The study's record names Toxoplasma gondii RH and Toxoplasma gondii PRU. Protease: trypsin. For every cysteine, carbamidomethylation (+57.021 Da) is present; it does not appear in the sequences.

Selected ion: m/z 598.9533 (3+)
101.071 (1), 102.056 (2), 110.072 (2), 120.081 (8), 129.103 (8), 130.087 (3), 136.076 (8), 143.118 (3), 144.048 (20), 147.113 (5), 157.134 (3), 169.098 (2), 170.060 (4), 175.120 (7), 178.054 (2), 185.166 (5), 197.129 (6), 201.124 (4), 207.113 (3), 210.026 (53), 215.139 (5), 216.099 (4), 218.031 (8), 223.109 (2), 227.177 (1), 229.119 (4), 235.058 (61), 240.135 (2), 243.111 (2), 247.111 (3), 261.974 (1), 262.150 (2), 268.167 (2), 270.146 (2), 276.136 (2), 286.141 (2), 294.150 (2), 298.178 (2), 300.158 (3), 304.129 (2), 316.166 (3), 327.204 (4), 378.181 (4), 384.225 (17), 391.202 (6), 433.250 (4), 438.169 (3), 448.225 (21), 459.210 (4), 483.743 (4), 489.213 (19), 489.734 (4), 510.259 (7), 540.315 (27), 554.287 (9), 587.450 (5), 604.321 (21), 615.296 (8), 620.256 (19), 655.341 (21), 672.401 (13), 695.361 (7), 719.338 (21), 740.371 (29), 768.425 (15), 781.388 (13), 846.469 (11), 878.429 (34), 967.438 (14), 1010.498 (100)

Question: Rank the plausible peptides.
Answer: VM[Oxidation]NQMLTEIDGVGPM[Oxidation]K [0.98]

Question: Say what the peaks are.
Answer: 540.32 -> y6-CH4SO, 719.34 -> y7, 448.23 -> y4, 604.32 -> y6, 655.34 -> y7-CH4SO, 489.21 -> b4, 620.26 -> b5, 384.23 -> y4-CH4SO, 768.43 -> y8-CH4SO, 129.10 -> y1-H2O, 391.20 -> y3, 147.11 -> y1, 216.10 -> y4-NH3²⁺, 327.20 -> y3-CH4SO, 130.09 -> y1-NH3, 247.11 -> b2, 294.15 -> y2, 102.06 -> imm. E, 101.07 -> imm. Q